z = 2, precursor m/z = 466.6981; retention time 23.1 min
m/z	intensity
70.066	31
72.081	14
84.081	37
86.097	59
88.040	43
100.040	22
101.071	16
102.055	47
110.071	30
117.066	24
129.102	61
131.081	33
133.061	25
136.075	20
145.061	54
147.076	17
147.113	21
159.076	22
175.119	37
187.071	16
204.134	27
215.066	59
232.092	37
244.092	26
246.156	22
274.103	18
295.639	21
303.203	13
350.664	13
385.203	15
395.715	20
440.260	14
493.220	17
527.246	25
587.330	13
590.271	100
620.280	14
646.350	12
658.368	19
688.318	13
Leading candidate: [Acetyl]-GDQPCASGR (confident, 99%)
Mods: acetylation on the N-terminus
Calculated mass: 931.3818 Da
Error: -0.1 ppm
Bond coverage: 5 of 8
Protein's organism: Homo sapiens
Neutral mass: 931.382 Da
What each peak is:
70.066	31	imm P
72.081	14	?
84.081	37	?
86.097	59	?
88.040	43	imm D
100.040	22	b1
101.071	16	imm Q
102.055	47	?
110.071	30	?
117.066	24	?
129.102	61	?
131.081	33	?
133.061	25	?
136.075	20	?
145.061	54	?
147.076	17	?
147.113	21	?
159.076	22	?
175.119	37	y1
187.071	16	a2
204.134	27	?
215.066	59	b2
232.092	37	?
244.092	26	?
246.156	22	?
274.103	18	?
295.639	21	y6 2+
303.203	13	?
350.664	13	y7-H2O 2+
385.203	15	?
395.715	20	?
440.260	14	?
493.220	17	y5
527.246	25	?
587.330	13	?
590.271	100	y6
620.280	14	?
646.350	12	?
658.368	19	?
688.318	13	?

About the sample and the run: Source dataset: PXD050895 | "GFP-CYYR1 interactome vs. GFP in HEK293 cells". Material from Homo sapiens was analysed. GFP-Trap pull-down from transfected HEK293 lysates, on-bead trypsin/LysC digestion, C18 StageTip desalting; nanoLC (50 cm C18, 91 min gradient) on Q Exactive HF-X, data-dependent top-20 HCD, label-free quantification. Experimental condition: strain: HEK293; material: cell lysate; extract: GFP-Trap affinity pull-down. For digestion, trypsin was used. The peptide ions were fragmented by HCD; the mass spectrometer was Q Exactive HF-X.